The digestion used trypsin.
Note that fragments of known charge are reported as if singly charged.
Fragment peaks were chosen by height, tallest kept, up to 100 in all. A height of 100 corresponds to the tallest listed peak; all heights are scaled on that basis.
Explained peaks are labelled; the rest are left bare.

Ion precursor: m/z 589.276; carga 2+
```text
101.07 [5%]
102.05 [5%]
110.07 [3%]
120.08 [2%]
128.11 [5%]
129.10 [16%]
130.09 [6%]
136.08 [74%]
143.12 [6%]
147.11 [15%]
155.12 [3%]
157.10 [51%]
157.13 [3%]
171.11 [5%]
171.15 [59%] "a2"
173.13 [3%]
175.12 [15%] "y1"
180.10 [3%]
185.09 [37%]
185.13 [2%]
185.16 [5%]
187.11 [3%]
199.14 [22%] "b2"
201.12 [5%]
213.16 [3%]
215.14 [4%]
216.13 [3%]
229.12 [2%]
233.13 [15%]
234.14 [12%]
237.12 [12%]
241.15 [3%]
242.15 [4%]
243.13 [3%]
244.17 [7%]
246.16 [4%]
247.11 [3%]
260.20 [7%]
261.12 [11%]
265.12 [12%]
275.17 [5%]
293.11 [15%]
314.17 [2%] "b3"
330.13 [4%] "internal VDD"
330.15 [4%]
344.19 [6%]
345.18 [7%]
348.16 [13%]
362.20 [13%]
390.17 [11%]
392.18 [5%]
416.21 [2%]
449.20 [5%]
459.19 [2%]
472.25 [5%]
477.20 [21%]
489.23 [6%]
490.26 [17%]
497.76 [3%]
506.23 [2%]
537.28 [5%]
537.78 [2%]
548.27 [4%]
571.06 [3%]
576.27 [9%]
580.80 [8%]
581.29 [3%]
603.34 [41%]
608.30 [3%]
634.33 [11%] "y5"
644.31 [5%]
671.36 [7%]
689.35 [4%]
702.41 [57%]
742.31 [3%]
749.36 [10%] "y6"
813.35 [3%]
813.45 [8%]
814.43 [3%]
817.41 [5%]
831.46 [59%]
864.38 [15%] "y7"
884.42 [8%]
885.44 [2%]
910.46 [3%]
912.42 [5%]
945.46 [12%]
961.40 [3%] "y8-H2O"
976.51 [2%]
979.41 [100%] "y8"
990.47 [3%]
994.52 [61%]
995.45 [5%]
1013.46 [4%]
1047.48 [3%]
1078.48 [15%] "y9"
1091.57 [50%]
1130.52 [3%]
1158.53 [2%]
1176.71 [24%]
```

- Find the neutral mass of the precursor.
  Applying (m/z − 1.00728) × 2 yields 1176.537 Da.

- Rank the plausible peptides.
  VVDDDSSWVR, probability 99%

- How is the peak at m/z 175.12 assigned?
  Identity of m/z 175.12: y1 - the last residue (R), charge 1+.

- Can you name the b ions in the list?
  b2 and b3.